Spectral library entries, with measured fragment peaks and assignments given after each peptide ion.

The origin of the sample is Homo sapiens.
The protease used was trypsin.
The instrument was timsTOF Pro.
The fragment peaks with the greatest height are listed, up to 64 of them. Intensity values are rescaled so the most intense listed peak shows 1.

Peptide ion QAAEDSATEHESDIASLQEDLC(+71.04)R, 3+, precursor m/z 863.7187
362.152  0.03
409.179  0.03 "y6-NH3++"
462.258  0.04 "y3"
509.241  0.04 "y8-NH3++"
515.210  0.04 "b5"
517.757  0.05 "y8++"
521.753  0.03
577.278  0.04 "y4"
595.289  0.09
602.797  0.04
606.799  0.06
649.784  0.03
670.763  0.04
677.772  0.10
678.971  0.03
697.303  0.03
699.260  0.04
706.319  0.09 "y5"
750.201  0.03
752.306  0.05
769.826  0.04 "b15-NH3++"
773.993  0.03
774.606  0.03
778.851  0.04
779.341  0.05
784.753  0.04
796.120  0.03
804.330  0.05
804.355  0.05
825.697  0.05
834.376  0.42 "y6"
857.056  0.03
859.052  0.07
859.075  0.07
860.869  0.04
866.074  0.06
866.113  0.04
909.419  0.03
947.461  0.08 "y7"
989.482  0.05
1007.445  0.04
1017.918  0.03
1034.492  0.11 "y8"
1054.404  0.04
1060.494  0.05
1068.384  0.04
1105.530  0.05 "y9"
1107.527  0.04
1187.582  0.03
1275.580  1.00
1275.586  0.10
1315.626  0.19 "y11-H2O"
1354.498  0.12 "b13-NH3"
1484.624  0.09 "b14"
1737.740  0.07 "b17-H2O"
1884.837  0.05
2189.947  0.09 "y19"
2242.013  0.06
2319.011  0.13 "y20"
2390.032  0.32 "y21"
2461.059  0.08 "y22"
2571.131  0.59
2586.255  0.11
2589.148  0.93 "prec"
Reliability: 0.99

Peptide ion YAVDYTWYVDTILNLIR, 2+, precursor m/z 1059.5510
235.105  0.17 "b2"
260.337  0.23
277.117  0.21
288.208  0.14 "y2"
350.136  0.14
368.217  0.23
402.292  0.20
430.179  0.24
441.203  0.18
449.204  0.32 "b4"
472.758  0.19
580.381  0.16
584.281  0.20
591.262  0.14
618.355  0.23
628.414  0.34 "y5"
630.161  0.14
632.823  0.16
646.351  0.18
667.116  0.24
695.304  0.14 "b6-H2O"
703.902  0.21
713.310  0.23 "b6"
732.351  0.15
739.339  0.28
741.505  0.34 "y6"
742.391  0.33
744.336  0.21
788.337  0.15
800.459  0.16
801.326  0.22
814.345  0.16
842.541  0.21 "y7"
843.420  0.17
859.031  0.17
864.375  0.15
885.461  0.28
893.956  0.25
900.406  0.15
918.790  0.18
926.970  0.18
949.465  0.18
957.576  0.78 "y8"
957.984  0.25
958.057  0.20
979.294  0.16
998.458  0.14
1003.521  0.17
1052.510  0.19
1056.641  0.35 "y9"
1057.535  0.40
1061.515  0.16
1062.514  0.18
1091.676  0.25
1132.541  0.14
1139.497  0.16
1143.486  0.16
1178.610  0.17
1200.938  0.26
1219.706  0.43 "y10"
1220.698  1.00
1276.558  0.14 "b10"
1405.783  0.18 "y11"
2119.086  0.59
Reliability: 0.99

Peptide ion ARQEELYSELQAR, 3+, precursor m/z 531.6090
246.153  0.02 "y2"
276.133  0.01
339.182  0.02 "b3-NH3"
340.164  0.02
356.208  0.02 "b3"
357.189  0.05 "y3-NH3"
372.176  0.01 "int(EEL)"
374.217  0.12 "y3"
385.201  0.02
425.217  0.01
457.251  0.04 "a4"
458.226  0.02 "int(SELQ)"
468.207  0.01
468.224  0.02 "b4-NH3"
470.276  0.04 "y4-NH3"
485.248  0.14 "b4"
487.299  0.38 "y4"
493.228  0.02 "int(ELYS)"
524.243  0.01
529.263  0.01
586.297  0.20 "a5"
597.263  0.04 "b5-NH3"
598.335  0.07 "y5-H2O"
614.290  0.79 "b5"
614.295  0.02
616.342  0.26 "y5"
628.306  0.02
633.326  0.01
640.300  0.01
642.218  0.01
650.331  0.01
655.350  0.03
664.358  0.02
682.370  0.03
685.363  0.07 "y6-H2O"
690.319  0.02
699.379  0.33 "a6"
703.374  1.00 "y6"
706.330  0.01
709.363  0.03 "b6-H2O"
710.363  0.04
713.351  0.03
713.372  0.01
727.373  0.69 "b6"
732.337  0.03
748.344  0.01
777.350  0.02
824.415  0.02
831.396  0.02
848.420  0.08 "y7-H2O"
862.442  0.09 "a7"
866.436  0.25 "y7"
876.426  0.02
879.422  0.01
889.391  0.01
890.439  0.13 "b7"
949.456  0.01
959.465  0.03 "b8-H2O"
977.478  0.02 "b8"
979.524  0.03 "y8"
981.522  0.01
1078.515  0.02 "a9"
1088.508  0.03 "b9-H2O"
1106.508  0.05 "b9"
Reliability: 0.99